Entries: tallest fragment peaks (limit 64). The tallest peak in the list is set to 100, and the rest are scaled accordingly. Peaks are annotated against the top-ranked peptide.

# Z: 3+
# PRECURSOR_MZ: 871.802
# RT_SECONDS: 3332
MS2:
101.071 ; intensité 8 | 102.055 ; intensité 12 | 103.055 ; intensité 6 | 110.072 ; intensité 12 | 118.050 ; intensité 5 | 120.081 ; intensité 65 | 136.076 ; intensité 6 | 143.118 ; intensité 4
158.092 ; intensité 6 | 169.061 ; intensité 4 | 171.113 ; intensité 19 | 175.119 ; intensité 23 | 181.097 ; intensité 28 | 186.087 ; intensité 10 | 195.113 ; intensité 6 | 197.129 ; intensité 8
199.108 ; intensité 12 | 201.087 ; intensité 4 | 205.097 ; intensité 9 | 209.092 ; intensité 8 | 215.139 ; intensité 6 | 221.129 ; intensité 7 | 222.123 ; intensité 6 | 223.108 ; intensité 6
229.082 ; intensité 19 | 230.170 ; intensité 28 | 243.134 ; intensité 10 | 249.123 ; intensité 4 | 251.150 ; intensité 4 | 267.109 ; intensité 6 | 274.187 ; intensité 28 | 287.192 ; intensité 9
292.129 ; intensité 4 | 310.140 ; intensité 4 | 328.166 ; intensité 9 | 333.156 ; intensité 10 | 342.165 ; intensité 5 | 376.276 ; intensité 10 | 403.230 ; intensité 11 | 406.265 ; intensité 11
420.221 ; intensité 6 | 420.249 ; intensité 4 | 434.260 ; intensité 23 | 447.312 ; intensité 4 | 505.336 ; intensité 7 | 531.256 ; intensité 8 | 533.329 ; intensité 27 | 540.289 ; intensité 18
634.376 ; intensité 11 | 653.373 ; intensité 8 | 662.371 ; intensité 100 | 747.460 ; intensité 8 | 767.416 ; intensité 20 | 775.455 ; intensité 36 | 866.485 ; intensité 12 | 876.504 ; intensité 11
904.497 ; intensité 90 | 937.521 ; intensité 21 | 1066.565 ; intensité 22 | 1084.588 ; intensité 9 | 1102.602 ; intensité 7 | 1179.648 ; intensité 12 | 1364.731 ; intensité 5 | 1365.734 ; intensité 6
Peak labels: 175.12 [y1] | 274.19 [y2] | 403.23 [y3] | 540.29 [y4] | 653.37 [y5] | 767.42 [y6] | 866.49 [y7] | 937.52 [y8] | 1066.57 [y9] | 1179.65 [y10] | 1364.73 [y12] | 287.19 [b1] | 434.26 [b2] | 533.33 [b3] | 662.37 [b4] | 775.46 [b5] | 904.50 [b6] | 1102.60 [b8] | 158.09 [y1-NH3] | 1084.59 [b8-H2O] | 406.27 [a2] | 505.34 [a3] | 634.38 [a4] | 747.46 [a5] | 876.50 [a6] | 143.12 [int AV-CO] | 171.11 [int AV] | 181.10 [int PT-H2O] | 186.09 [int GQ] | 199.11 [int PT] | 201.09 [int EA] | 205.10 [int FG] | 215.14 [int EI-CO] | 221.13 [int TF-CO] | 243.13 [int EI] | 249.12 [int TF] | 251.15 [int LH] | 267.11 [int HE] | 333.16 [int FGQ] | 531.26 [int PTFGQ] | 101.07 [imm Q] | 102.06 [imm E] | 110.07 [imm H] | 120.08 [imm F] | 230.17 [whole tag] | 1365.73 [y12 iso1]
Interpretation: (+229.16)-GFVEIEPTFGQLEAVNLHEVR (confidence 0.99)
PTMs: a TMT 6/10/11-plex tag on the N-terminus
Intensity explained: 87%
Cleavages seen: 18 of 20
Taxon: Mus musculus
Measured neutral mass: 2612.384 Da
Residues the ladder does not order: P7-T8, G10-Q11

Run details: The origin of the sample is Mus musculus. Sample conditions: strain: C57BL/6 background; material: tibialis anterior muscle; health: mixed: healthy and Duchenne muscular dystrophy models; time: 16 weeks of age; multiplexed genotypes: wild type, mdx, mdx52 (3 mice each); fraction: IEF fraction 48. Digestion of the proteins employed trypsin. The measurements used Q Exactive as the mass spectrometer and HCD for fragmentation.